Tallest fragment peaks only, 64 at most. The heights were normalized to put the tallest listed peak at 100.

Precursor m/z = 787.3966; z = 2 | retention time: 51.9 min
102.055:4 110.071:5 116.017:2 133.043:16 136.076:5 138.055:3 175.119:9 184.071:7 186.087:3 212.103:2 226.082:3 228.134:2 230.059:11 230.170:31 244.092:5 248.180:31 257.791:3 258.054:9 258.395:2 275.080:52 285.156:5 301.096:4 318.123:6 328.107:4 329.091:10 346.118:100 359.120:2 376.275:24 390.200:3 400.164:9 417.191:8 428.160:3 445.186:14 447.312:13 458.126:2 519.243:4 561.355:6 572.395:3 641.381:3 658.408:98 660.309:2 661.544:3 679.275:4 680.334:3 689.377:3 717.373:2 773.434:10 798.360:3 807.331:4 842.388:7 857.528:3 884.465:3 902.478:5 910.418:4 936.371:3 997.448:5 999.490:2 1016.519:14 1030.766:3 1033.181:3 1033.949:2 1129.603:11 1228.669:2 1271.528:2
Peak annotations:
m/z 376.275: y1 +K[TMT6plex]
m/z 447.312: y2 +A
m/z 561.355: y3 +N
m/z 658.408: y4 +P
m/z 773.434: y5 +D
m/z 902.478: y6 +E
m/z 1016.519: y7 +N
m/z 1129.603: y8 +I
m/z 1228.669: y9 +V
m/z 275.080: b2 +C[Carbamidomethyl]N
m/z 346.118: b3 +A
m/z 445.186: b4 +V
m/z 641.381: y4-NH3
m/z 884.465: y6-H2O
m/z 999.490: y7-NH3
m/z 258.054: b2-NH3
m/z 328.107: b3-H2O
m/z 329.091: b3-NH3
m/z 428.160: b4-NH3
m/z 133.043: a1
m/z 318.123: a3
m/z 417.191: a4
m/z 186.087: NA internal
m/z 212.103: PN internal
m/z 226.082: NE-H2O internal
m/z 228.134: IN internal
m/z 244.092: NE internal
m/z 285.156: NAV internal
m/z 359.120: NED internal
m/z 102.055: imm(E)
m/z 230.170: whole tag
Candidate: C[Carbamidomethyl]NAVINEDPNAK[TMT6plex]
Estimated confidence: 0.99
Also possible: none close
Formula: C62[13C]4H109N18[15N]O23S | Calculated mass: 1572.7769 Da | Error: +1.1 ppm | Backbone bonds with an ion: 10 of 11 | Protein match: Kinesin-like protein KIF1B (Kif1b, Q60575) | Position in protein: 356-367 | Neutral mass: 1572.779 Da | Order taken from the database: C1-N2

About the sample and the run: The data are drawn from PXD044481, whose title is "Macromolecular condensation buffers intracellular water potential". The analysed material came from Mus musculus. Sample details: material: primary lung fibroblasts; tmt channels: control, hypoosmotic, hyperosmotic, low temperature, high temperature (duplicates) mixed in one run. Enzymatic digestion was performed using trypsin. Data were collected with HCD fragmentation on Q Exactive.